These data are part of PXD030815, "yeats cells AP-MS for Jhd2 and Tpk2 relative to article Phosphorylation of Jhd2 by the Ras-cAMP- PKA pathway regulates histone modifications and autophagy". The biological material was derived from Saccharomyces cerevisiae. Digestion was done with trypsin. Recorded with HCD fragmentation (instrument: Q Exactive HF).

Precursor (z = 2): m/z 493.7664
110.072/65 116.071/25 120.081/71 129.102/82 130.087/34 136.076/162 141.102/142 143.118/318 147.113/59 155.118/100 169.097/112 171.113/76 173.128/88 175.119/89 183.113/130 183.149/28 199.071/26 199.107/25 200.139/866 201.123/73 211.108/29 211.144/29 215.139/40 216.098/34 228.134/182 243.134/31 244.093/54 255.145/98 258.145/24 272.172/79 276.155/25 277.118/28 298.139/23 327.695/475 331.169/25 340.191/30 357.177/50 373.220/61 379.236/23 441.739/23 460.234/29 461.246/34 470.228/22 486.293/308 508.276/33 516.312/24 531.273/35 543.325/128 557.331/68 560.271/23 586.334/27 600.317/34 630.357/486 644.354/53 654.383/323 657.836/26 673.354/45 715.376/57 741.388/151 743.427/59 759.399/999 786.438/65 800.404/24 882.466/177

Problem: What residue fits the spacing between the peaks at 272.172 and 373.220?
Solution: Taking the difference yields 101.048, in agreement with threonine (T), residue mass 101.048.

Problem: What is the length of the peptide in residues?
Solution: It contains 9 residues.

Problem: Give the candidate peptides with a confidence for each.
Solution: NIESGLTPR
Estimated confidence: almost certain
Lower-ranked matches: none close

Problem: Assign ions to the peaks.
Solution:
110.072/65 [?] 116.071/25 [?] 120.081/71 [?] 129.102/82 [?] 130.087/34 [?] 136.076/162 [?] 141.102/142 [?] 143.118/318 [internal GL-CO] 147.113/59 [?] 155.118/100 [?] 169.097/112 [?] 171.113/76 [internal GL] 173.128/88 [?] 175.119/89 [y1] 183.113/130 [?] 183.149/28 [?] 199.071/26 [?] 199.107/25 [internal TP] 200.139/866 [a2] 201.123/73 [?] 211.108/29 [b2-NH3] 211.144/29 [?] 215.139/40 [internal LT] 216.098/34 [?] 228.134/182 [b2] 243.134/31 [internal IE] 244.093/54 [?] 255.145/98 [y2-NH3] 258.145/24 [internal SGL] 272.172/79 [y2] 276.155/25 [?] 277.118/28 [?] 298.139/23 [?] 327.695/475 [?] 331.169/25 [?] 340.191/30 [?] 357.177/50 [b3] 373.220/61 [y3] 379.236/23 [?] 441.739/23 [?] 460.234/29 [?] 461.246/34 [?] 470.228/22 [?] 486.293/308 [?] 508.276/33 [?] 516.312/24 [?] 531.273/35 [?] 543.325/128 [y5] 557.331/68 [?] 560.271/23 [?] 586.334/27 [?] 600.317/34 [?] 630.357/486 [y6] 644.354/53 [?] 654.383/323 [?] 657.836/26 [?] 673.354/45 [?] 715.376/57 [?] 741.388/151 [y7-H2O] 743.427/59 [?] 759.399/999 [y7] 786.438/65 [?] 800.404/24 [?] 882.466/177 [?]

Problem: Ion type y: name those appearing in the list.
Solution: y1, y2, y3, y5, y6 and y7.

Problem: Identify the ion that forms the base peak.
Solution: Identity of m/z 759.399: y7 - the last 7 residues (ESGLTPR), charge 1+.

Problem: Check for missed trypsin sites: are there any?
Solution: No site was missed.